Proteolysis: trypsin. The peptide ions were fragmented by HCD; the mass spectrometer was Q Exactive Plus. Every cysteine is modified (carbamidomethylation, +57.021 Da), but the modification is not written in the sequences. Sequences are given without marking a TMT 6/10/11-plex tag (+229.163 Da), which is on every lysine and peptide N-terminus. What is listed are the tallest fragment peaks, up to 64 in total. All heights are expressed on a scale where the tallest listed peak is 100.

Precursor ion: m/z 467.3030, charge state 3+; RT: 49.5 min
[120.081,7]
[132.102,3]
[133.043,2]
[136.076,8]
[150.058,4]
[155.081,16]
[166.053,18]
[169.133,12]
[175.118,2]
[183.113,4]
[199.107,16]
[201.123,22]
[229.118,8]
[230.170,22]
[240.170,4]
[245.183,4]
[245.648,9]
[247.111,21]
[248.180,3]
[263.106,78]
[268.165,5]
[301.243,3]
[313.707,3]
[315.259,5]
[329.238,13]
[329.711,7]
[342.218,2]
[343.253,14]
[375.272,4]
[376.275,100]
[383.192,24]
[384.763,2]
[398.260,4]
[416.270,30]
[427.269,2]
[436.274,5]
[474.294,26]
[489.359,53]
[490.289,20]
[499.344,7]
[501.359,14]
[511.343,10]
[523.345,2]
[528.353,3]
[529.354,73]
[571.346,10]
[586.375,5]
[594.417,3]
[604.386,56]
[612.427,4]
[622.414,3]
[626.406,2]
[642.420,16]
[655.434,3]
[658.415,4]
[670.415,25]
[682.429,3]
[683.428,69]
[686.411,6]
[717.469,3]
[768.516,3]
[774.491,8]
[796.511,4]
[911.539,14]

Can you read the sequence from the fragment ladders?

A neutral mass of 1398.887 Da follows from the precursor at m/z 467.3030 with charge 3+.

y-ion series, C-terminus onward, starting at 19.018 (water plus a proton):
y1 376.275: +357.257 = K(+229.16)
y2 489.359: +113.084 = L/I
y3 604.386: +115.027 = D
y4 717.469: +113.083 = L/I
y5 774.491: +57.022 = G
Last y -> MH+ (whole peptide): 625.40 = a gap that this step does not resolve

b ladder, read from the N-terminal end, beginning with a proton (1.007):
b1 329.238: +328.231 = V with the terminal +229.16
b2 416.270: +87.032 = S
b3 529.354: +113.084 = L/I
b4 626.406: +97.052 = P
b5 683.428: +57.022 = G
b6 796.511: +113.083 = L/I
b7 911.539: +115.028 = D
From the end of the b ladder to the whole peptide (MH+, less water): 470.34 = possibly K(+229.16) + L/I

Match = VSLPGLDLK, mass (calc.) = 1398.885 Da. The ladders do not distinguish L from I.

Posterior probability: 99%
Peak assignments:
  155.081 internal PG
  183.113 internal SL-H2O
  201.123 internal SL
  229.118 internal LD
  230.170 cleaved tag
  245.183 y2²⁺
  268.165 internal LPG
  301.243 a1
  329.238 b1
  376.275 y1
  383.192 internal PGLD
  398.260 b2-H2O
  416.270 b2
  427.269 y6-H2O²⁺
  436.274 y6²⁺
  489.359 y2
  501.359 a3
  511.343 b3-H2O
  529.354 b3
  586.375 y3-H2O
  604.386 y3
  626.406 b4
  655.434 a5
  683.428 b5
  717.469 y4
  768.516 a6
  774.491 y5
  796.511 b6
  911.539 b7